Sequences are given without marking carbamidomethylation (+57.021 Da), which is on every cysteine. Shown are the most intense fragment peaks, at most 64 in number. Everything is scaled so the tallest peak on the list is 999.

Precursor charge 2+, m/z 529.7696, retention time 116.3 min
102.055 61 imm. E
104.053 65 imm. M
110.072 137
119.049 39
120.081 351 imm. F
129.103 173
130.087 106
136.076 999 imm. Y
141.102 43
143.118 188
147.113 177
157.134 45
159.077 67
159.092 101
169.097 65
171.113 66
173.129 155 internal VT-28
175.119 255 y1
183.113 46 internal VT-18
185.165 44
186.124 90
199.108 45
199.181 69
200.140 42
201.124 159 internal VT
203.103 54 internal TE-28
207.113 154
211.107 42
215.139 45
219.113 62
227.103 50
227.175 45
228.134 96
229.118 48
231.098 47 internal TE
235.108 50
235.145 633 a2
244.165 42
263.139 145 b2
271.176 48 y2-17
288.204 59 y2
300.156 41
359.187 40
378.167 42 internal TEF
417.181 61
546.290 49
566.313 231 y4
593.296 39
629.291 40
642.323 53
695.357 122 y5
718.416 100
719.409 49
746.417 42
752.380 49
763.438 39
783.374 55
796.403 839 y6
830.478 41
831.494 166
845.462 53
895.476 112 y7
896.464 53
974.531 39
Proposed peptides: {"YVTEFMLR": 0.99}
Monoisotopic mass: 1057.5267 Da | Explained intensity: 58% | Residues whose order the peaks leave open: F5-M6

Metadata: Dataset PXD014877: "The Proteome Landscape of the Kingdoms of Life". Enzyme: trypsin. The instrument in this experiment was Q Exactive; ions were fragmented by HCD.